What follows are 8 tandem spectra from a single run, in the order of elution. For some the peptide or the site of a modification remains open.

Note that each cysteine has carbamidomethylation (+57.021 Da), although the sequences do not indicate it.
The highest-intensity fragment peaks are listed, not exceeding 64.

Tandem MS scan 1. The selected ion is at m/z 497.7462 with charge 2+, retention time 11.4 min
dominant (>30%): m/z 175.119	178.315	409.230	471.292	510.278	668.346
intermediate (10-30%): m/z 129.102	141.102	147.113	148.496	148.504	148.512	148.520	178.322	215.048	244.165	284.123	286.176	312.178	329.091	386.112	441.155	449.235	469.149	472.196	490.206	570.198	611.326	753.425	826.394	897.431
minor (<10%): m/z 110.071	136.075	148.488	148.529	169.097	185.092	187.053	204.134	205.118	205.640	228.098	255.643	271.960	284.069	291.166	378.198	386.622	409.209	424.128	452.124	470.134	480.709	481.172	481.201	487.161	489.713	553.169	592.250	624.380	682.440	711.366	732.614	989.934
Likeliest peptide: PADYVASSGK, probability 90%
Labelled peaks: {"129.102": "y1-H2O", "136.075": "imm. Y", "141.102": "a2", "147.113": "y1", "169.097": "b2", "204.134": "y2", "284.123": "b3", "291.166": "y3", "378.198": "y4", "449.235": "y5", "711.366": "y7", "826.394": "y8", "897.431": "y9"}

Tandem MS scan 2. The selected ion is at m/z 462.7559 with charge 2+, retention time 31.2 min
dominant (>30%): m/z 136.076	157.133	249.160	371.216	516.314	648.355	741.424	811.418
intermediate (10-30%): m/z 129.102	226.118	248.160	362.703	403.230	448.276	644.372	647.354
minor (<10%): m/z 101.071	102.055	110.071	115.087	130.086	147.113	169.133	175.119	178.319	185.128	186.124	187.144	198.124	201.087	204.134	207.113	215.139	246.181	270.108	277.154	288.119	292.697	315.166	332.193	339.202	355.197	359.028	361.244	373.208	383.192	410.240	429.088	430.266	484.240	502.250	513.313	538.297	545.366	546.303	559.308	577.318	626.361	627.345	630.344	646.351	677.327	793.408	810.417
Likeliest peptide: LYAESLTK, probability 99%
Labelled peaks: {"102.055": "imm. E", "129.102": "y1-H2O", "130.086": "y1-NH3", "136.076": "imm. Y", "147.113": "y1", "248.160": "y2", "249.160": "a2", "270.108": "AES-H2O internal", "277.154": "b2", "288.119": "AES internal", "361.244": "y3", "430.266": "y4-H2O", "448.276": "y4", "559.308": "y5-H2O", "577.318": "y5", "630.344": "y6-H2O", "648.355": "y6", "793.408": "y7-H2O", "811.418": "y7"}

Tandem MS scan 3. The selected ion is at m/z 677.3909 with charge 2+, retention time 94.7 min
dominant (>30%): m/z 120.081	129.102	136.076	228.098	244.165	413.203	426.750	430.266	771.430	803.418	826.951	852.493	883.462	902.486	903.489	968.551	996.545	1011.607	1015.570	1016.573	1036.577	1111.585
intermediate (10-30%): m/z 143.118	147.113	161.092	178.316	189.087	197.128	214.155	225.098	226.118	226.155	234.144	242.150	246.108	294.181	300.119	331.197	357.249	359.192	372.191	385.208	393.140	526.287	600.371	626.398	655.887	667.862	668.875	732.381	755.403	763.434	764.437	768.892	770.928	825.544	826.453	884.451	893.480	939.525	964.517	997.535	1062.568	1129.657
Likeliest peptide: [Carbamyl]-GNKGELLEILPK, probability 65%; else GNK[Carbamyl]GELLEILPK, probability 5%
Labelled peaks (first sequence): {"129.102": "y1-H2O", "147.113": "y1", "226.155": "y2-H2O", "244.165": "y2", "357.249": "y3", "668.875": "parent-NH3 2+", "755.403": "b7", "825.544": "y7", "884.451": "b8", "997.535": "b9", "1011.607": "y9"}

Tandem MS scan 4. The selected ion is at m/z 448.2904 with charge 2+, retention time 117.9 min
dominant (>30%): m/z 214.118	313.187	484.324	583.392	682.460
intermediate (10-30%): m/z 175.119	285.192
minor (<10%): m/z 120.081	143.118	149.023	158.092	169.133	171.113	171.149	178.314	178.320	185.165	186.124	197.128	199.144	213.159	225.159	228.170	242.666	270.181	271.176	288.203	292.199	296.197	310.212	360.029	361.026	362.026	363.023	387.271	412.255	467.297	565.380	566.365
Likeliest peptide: [Carbamyl]-GLVVPVLR, probability 85%
Labelled peaks: {"158.092": "y1-NH3", "169.133": "VP-CO internal", "171.149": "VV-CO internal", "175.119": "y1", "185.165": "LV-CO internal", "186.124": "a2", "197.128": "VP internal", "199.144": "VV internal", "213.159": "LV internal", "214.118": "b2", "242.666": "y4 2+", "271.176": "y2-NH3", "285.192": "a3", "288.203": "y2", "292.199": "y5 2+", "296.197": "VVP internal", "310.212": "PVL internal", "313.187": "b3", "387.271": "y3", "412.255": "b4", "467.297": "y4-NH3", "484.324": "y4", "566.365": "y5-NH3", "583.392": "y5", "682.460": "y6"}

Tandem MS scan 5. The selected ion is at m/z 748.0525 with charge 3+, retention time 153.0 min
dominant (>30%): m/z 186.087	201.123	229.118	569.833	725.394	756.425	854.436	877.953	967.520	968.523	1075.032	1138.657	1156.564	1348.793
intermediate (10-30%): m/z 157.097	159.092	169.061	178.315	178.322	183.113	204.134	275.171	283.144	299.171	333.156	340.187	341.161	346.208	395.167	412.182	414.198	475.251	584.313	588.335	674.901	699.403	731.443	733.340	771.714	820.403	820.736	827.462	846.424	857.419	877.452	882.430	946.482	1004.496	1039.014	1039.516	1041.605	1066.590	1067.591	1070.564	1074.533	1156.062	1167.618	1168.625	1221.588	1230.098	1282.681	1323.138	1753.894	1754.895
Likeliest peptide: DLPLETYEIPGWAGPVQVEK selected as M+1, probability 90%
Labelled peaks: {"159.092": "imm. W", "201.123": "a2", "229.118": "b2", "340.187": "PLE internal", "341.161": "PGW internal", "584.313": "y11 2+", "699.403": "y6", "733.340": "PLETYE internal", "756.425": "y7", "827.462": "y8", "1070.564": "y10", "1074.533": "b9", "1167.618": "y11", "1168.625": "y11 isotope"}

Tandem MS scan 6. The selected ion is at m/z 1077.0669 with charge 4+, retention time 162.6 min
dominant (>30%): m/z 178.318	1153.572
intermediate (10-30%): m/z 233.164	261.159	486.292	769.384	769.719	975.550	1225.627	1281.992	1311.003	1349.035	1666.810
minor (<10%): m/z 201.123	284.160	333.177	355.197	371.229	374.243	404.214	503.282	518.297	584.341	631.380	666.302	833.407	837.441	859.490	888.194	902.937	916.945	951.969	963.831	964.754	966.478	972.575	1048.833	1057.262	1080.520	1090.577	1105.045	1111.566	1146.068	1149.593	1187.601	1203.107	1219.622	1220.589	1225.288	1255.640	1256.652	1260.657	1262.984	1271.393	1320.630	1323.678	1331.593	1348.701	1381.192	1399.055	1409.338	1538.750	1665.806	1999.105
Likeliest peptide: IFISGLLDITDNLKDGALVPPANVVRHDDDDPYLVVAADK selected as M+1, probability 90%; else IFISGLLDITDN[Deamidated]LKDGALVPPANVVRHDDDDPYLVVAADK, probability 5%
Labelled peaks (first sequence): {"201.123": "IS internal", "233.164": "a2", "261.159": "b2", "333.177": "y3", "371.229": "ISGL internal", "374.243": "b3", "404.214": "y4", "503.282": "y5", "518.297": "b5", "584.341": "y6-H2O", "631.380": "b6", "769.384": "y21 3+", "769.719": "y21 3+ isotope", "859.490": "b8", "963.831": "y27 3+", "972.575": "b9", "975.550": "y9", "1090.577": "y10", "1105.045": "y20 2+", "1111.566": "y31 3+", "1153.572": "y21 2+", "1187.601": "y33 3+", "1203.107": "y22 2+", "1225.288": "y34 3+", "1225.627": "y34 3+ isotope", "1262.984": "y35 3+", "1281.992": "y36 3+", "1311.003": "y37 3+", "1320.630": "y12", "1323.678": "y25 2+", "1348.701": "y38 3+", "1349.035": "y38 3+ isotope", "1381.192": "y26 2+", "1999.105": "b19"}

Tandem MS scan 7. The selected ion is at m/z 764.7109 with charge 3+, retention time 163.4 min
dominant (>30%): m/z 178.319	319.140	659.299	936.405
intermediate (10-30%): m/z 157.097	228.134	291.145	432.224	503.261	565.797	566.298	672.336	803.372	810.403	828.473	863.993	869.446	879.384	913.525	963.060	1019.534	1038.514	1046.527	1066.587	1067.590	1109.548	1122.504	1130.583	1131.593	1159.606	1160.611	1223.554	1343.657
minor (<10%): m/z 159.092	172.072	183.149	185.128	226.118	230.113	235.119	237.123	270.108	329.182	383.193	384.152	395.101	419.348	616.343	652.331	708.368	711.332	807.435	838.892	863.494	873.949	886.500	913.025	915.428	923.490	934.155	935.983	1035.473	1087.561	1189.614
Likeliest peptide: [Carbamyl]-AGFIALAPDGLTSVGGYPGNDEK, probability 85%
Labelled peaks: {"172.072": "b2", "270.108": "PDG internal", "291.145": "a3", "319.140": "b3", "383.193": "PDGL internal", "384.152": "PGND internal", "432.224": "b4", "503.261": "b5", "616.343": "b6", "659.299": "y6", "803.372": "y16 2+", "838.892": "y17 2+", "879.384": "y8", "936.405": "y9", "1035.473": "y10", "1122.504": "y11", "1223.554": "y12"}

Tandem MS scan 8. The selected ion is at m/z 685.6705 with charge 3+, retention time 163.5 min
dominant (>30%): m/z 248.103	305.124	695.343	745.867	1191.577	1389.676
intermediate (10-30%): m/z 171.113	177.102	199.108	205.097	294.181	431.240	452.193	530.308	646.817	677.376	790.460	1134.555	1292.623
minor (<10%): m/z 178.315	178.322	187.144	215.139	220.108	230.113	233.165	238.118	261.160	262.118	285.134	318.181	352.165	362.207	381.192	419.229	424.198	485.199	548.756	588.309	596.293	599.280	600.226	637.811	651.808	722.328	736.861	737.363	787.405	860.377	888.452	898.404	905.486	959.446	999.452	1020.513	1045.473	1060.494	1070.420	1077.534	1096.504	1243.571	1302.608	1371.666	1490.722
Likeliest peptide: [Carbamyl]-GFGFITPTGGGDDLFVHFK, probability 85%
Labelled peaks: {"171.113": "TP-CO internal", "177.102": "FG-CO internal", "187.144": "IT-CO internal", "199.108": "TP internal", "205.097": "FG internal", "215.139": "IT internal", "220.108": "a2", "233.165": "FI-CO internal", "248.103": "b2", "261.160": "FI internal", "285.134": "HF internal", "294.181": "y2", "305.124": "b3", "318.181": "GFI internal", "352.165": "FGF internal", "362.207": "FIT internal", "419.229": "GFIT internal", "424.198": "a4", "431.240": "y3", "452.193": "b4", "485.199": "PTGGGD internal", "530.308": "y4", "596.293": "y11 2+", "637.811": "y12-H2O 2+", "646.817": "y12 2+", "677.376": "y5", "695.343": "y13 2+", "736.861": "y14-H2O 2+", "737.363": "y14-H2O 2+ isotope", "745.867": "y14 2+", "790.460": "y6", "888.452": "y7-NH3", "905.486": "y7", "1020.513": "y8", "1077.534": "y9", "1134.555": "y10", "1191.577": "y11", "1292.623": "y12", "1371.666": "y13-H2O", "1389.676": "y13", "1490.722": "y14"}

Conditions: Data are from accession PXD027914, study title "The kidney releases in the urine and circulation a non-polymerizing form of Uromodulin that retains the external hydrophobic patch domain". The sample: organism: Homo sapiens; method: Orbitrap Fusion Lumos, trypsin digest, EThcD. Enzyme: trypsin. Ions fragmented via HCD.